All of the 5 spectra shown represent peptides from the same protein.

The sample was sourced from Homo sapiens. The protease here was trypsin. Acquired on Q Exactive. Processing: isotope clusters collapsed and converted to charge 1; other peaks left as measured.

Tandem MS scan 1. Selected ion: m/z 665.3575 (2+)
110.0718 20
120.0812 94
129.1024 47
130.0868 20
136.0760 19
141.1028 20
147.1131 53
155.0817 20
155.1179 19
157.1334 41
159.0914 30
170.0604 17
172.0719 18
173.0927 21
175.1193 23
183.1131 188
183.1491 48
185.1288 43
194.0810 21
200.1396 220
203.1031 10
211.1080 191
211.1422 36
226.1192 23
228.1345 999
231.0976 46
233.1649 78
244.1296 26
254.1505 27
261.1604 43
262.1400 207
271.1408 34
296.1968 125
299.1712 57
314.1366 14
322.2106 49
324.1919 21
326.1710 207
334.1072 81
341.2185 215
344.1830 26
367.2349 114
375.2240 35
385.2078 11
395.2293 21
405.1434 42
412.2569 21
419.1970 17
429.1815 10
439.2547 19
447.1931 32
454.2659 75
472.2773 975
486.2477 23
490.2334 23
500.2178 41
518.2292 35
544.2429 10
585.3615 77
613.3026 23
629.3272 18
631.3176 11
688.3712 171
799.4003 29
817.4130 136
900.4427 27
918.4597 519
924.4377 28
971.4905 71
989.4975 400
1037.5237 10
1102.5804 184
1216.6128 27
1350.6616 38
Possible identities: {"LNLATECLPLDK": 0.99}
Labelled peaks: y1-18 (129.1024), y1-17 (130.0868), y1 (147.1131), internal AT-18 (155.0817), internal LA-28 (157.1334), internal AT (173.0927), internal LP-28 (183.1491), internal LA (185.1288), a2 (200.1396), internal TE-28 (203.1031), b2-17 (211.1080), internal LP (211.1422), b2 (228.1345), internal TE (231.0976), y2-18 (244.1296), y2 (262.1400), internal NLA (299.1712), b3-17 (324.1919), internal PLD (326.1710), internal TEC (334.1072), b3 (341.2185), y3 (375.2240), b4-17 (395.2293), internal ATEC (405.1434), b4 (412.2569), internal LPLD (439.2547), internal TECL (447.1931), y4-18 (454.2659), y4 (472.2773), y9-18^2 (486.2477), y5 (585.3615), y6 (688.3712), y7-18 (799.4003), y7 (817.4130), y8-18 (900.4427), y8 (918.4597), y9-18 (971.4905), y9 (989.4975), y10 (1102.5804)

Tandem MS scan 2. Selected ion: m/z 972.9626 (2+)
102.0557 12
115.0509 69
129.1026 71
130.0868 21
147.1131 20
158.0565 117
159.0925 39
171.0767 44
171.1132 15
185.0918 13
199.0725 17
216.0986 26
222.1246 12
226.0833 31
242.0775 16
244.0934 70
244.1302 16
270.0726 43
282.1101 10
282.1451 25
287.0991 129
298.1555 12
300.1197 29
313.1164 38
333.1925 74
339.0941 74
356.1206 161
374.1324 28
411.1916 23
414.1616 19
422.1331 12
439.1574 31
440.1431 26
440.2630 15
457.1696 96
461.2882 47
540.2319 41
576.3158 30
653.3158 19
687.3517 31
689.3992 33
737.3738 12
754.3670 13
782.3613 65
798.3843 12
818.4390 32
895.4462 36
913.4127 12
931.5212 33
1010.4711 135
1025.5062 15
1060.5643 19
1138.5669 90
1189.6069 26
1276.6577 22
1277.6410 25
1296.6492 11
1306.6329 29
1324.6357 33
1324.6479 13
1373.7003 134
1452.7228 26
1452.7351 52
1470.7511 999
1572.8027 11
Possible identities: {"[+43.0058]-NESTPPSEELELDKWK": 0.85, "none of these": 0.15}
Labelled peaks: E immonium (102.0557), y1-18 (129.1026), y1-17 (130.0868), y1 (147.1131), b1 (158.0565), W immonium (159.0925), internal PS (185.0918), internal DK (244.1302), b2-17 (270.0726), internal PPS (282.1451), b2 (287.0991), y2 (333.1925), b3-18 (356.1206), b3 (374.1324), b4-18 (457.1696), y3 (461.2882), internal PPSEE (540.2319), y4 (576.3158), internal PPSEEL (653.3158), y11^2 (687.3517), y5 (689.3992), y6 (818.4390), y7 (931.5212), y8 (1060.5643), y9 (1189.6069), y11 (1373.7003), y12-18 (1452.7351), y12 (1470.7511)

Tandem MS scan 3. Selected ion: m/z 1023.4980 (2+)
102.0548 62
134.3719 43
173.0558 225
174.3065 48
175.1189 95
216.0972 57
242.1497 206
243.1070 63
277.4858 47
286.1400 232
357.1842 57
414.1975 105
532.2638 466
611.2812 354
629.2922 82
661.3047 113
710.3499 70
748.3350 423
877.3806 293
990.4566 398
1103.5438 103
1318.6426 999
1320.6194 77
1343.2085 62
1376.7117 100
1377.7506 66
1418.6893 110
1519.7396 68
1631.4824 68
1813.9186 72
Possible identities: {"[+43.0058]-ELQNTVSQLLESEGWNR": 0.90}
Labelled peaks: E immonium (102.0548), b1 (173.0558), y1 (175.1189), internal NT (216.0972), internal LQ (242.1497), internal QN (243.1070), b2 (286.1400), b3 (414.1975), y4 (532.2638), b5-18 (611.2812), b5 (629.2922), y5 (661.3047), b6-18 (710.3499), y6 (748.3350), y7 (877.3806), y8 (990.4566), y9 (1103.5438), y11 (1318.6426)

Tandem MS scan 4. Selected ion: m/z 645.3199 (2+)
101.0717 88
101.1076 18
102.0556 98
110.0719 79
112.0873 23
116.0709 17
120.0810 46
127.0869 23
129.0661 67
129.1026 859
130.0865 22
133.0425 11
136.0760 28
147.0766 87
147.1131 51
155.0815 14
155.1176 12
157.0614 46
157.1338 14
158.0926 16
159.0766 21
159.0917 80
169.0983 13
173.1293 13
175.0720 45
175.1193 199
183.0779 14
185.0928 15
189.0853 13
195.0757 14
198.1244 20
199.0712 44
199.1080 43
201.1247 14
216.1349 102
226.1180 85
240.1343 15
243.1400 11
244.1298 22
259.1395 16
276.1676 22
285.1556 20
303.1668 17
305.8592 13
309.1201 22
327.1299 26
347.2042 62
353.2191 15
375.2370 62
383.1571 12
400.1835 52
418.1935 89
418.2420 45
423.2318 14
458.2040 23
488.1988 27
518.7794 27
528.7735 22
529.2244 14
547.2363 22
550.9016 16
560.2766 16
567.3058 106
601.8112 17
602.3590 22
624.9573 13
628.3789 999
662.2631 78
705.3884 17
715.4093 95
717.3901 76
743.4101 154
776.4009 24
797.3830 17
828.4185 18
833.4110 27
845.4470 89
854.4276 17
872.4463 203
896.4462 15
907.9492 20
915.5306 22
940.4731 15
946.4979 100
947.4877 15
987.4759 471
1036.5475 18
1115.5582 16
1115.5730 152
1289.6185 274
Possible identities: {"SSKDEDPLAATR": 0.99}
Labelled peaks: K immonium (101.1076), E immonium (102.0556), R-17 immonium (112.0873), a2 (147.0766), b2-18 (157.0614), y1-17 (158.0926), b2 (175.0720), y1 (175.1193), internal SK-18 (198.1244), internal SK (216.1349), internal KD (244.1298), y2-17 (259.1395), y2 (276.1676), b3-18 (285.1556), b3 (303.1668), y3 (347.2042), internal PLAA (353.2191), b4-18 (400.1835), b4 (418.1935), y4 (418.2420), internal KDED (488.1988), b5-18 (529.2244), b5 (547.2363), y11^2 (601.8112), y6 (628.3789), b6 (662.2631), y7 (743.4101), y8 (872.4463), y9 (987.4759), y10 (1115.5730)

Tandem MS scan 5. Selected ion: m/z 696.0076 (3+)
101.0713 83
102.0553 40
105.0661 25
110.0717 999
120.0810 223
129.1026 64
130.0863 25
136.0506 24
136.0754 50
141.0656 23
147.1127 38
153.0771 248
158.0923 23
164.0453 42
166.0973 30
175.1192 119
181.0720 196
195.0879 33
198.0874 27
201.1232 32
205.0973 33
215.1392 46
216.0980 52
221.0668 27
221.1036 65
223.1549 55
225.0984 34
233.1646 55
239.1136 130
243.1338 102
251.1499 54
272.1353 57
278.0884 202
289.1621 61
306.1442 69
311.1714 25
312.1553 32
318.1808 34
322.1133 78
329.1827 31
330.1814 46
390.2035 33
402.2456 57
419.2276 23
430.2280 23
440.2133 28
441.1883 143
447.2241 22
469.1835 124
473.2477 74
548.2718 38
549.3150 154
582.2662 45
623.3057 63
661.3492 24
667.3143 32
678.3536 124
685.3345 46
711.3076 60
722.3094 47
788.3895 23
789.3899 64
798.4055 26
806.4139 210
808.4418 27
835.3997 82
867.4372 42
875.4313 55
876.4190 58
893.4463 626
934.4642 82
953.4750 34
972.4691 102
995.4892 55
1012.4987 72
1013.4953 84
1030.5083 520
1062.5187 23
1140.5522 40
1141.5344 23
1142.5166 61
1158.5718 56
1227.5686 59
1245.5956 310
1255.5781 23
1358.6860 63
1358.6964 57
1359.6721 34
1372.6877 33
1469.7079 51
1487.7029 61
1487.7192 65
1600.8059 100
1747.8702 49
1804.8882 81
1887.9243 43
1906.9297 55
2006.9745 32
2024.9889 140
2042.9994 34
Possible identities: {"[+43.0058]-HTGFLEISQHSQEFINR": 0.90}
Labelled peaks: Q immonium (101.0713), E immonium (102.0553), H immonium (110.0717), F immonium (120.0810), a1 (153.0771), y1-17 (158.0923), y1 (175.1192), b1 (181.0720), internal SQ-18 (198.0874), internal IS (201.1232), internal GF (205.0973), internal LE-28 (215.1392), internal SQ (216.0980), internal HS (225.0984), internal LE (243.1338), y2-17 (272.1353), y2 (289.1621), internal TGF (306.1442), internal ISQ-18 (311.1714), internal GFL (318.1808), internal ISQ (329.1827), internal FLE (390.2035), y3 (402.2456), internal TGFL (419.2276), y7^2 (447.2241), y4 (549.3150), y10^2 (623.3057), y5 (678.3536), y6-17 (789.3899), y6 (806.4139), y7-18 (875.4313), y7-17 (876.4190), y7 (893.4463), y16^2 (953.4750), y8-18 (1012.4987), y8-18 iso1 (1013.4953), y8 (1030.5083), y9-18 (1140.5522), y9-17 (1141.5344), y9 (1158.5718), y10-18 (1227.5686), y10 (1245.5956), y11 (1358.6860), y12-18 (1469.7079), y12 (1487.7192), y13 (1600.8059), y14 (1747.8702), y15 (1804.8882), y16-18 (1887.9243)

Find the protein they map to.
tRNA methyltransferase 10 homolog C (TRMT10C, Q7L0Y3).

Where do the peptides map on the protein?
NESTPPSEELELDKWK (52-67), SSKDEDPLAATR (84-95), ELQNTVSQLLESEGWNR (219-235), LNLATECLPLDK (329-340), HTGFLEISQHSQEFINR (381-397).

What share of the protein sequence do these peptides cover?
The protein has 403 residues and they cover 74 of them (18%).